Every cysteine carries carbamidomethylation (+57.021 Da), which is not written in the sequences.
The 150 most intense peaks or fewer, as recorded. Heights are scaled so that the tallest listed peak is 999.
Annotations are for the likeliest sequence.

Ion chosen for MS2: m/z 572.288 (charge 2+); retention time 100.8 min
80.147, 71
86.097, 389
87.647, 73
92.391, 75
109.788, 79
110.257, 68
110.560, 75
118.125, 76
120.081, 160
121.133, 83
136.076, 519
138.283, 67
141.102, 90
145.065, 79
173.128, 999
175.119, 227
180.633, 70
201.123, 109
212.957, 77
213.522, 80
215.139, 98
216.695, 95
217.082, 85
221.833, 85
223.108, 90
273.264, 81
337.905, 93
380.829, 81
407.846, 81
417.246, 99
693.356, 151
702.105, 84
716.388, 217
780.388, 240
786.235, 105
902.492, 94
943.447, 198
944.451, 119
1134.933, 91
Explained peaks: 175.12 [y1 +R]; 417.25 [y3 +LE]; 693.36 [y5 +EF]; 780.39 [y6 +S]; 943.45 [y7 +Y]; 201.12 [b2 +SI]; 173.13 [a2]; 217.08 [internal SE]; 86.10 [L/I immonium]; 120.08 [F immonium]; 136.08 [Y immonium]; 944.45 [y7 iso1]
Best match: SIYSEFLER
Certainty: near certain
Modifications: none; Intensity explained: 58%; Backbone bonds with an ion: 5 of 8; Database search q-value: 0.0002; Stretches of unproven order: S1-I2, E5-F6, L7-E8

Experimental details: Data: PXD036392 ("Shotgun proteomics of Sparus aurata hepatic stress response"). Derived from Sparus aurata. The sample: material: liver; trial: net handling; time: 45 days. Enzyme: trypsin. Run on Q Exactive.